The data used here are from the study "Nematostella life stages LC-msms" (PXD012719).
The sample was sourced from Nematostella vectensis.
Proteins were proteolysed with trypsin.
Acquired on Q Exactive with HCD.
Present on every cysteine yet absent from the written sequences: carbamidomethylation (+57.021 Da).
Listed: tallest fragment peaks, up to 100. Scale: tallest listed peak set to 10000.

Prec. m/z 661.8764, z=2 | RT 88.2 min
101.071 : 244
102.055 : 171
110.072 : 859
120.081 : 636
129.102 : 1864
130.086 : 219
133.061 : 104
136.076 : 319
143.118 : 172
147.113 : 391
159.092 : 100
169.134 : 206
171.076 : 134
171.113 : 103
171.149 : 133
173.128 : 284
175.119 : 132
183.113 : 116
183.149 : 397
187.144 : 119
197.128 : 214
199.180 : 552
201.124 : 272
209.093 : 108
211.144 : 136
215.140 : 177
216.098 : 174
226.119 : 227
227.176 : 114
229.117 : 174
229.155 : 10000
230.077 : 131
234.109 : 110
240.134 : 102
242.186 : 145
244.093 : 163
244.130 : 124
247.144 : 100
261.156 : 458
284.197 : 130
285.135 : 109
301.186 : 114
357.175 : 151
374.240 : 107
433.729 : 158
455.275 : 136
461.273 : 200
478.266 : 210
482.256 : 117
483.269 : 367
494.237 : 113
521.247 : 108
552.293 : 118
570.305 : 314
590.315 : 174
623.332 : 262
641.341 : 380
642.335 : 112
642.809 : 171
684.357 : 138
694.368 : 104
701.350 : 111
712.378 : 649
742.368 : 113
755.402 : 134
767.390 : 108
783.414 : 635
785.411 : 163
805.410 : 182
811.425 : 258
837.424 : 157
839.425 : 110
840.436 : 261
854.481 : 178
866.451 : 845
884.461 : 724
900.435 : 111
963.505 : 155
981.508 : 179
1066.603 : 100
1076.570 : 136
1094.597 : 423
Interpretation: VFVHSAAATPIPL 0.99
Modified residues: none; Formula: C63H99N15O16; Calculated mass: 1321.7394 Da; Mass error: -0.9 ppm; Share of listed intensity explained: 60%; Backbone bonds with an ion: 9 of 12; Taxon: Nematostella vectensis; Observed mass: 1321.738 Da; Peptide ends: one end was not made by the enzyme; Stretches of unproven order: V1-F2, V3-H4, P12-L13
Peak annotations: y(2) 229.155; b(2) 247.144; b(4) 483.269; b(5) 570.305; b(6) 641.341; b(7) 712.378; b(8) 783.414; b(9) 884.461; b(10) 981.508; b(11) 1094.597; y(2)-H2O 211.144; b(5)-H2O 552.293; b(6)-H2O 623.332; b(7)-H2O 694.368; b(9)-H2O 866.451; b(9)-H2O^2 433.729; b(10)-H2O 963.505; b(10)-H2O^2 482.256; a(4) 455.275; a(11) 1066.603; internal AAT-H2O 226.119; internal AAT 244.130; H immonium 110.072; F immonium 120.081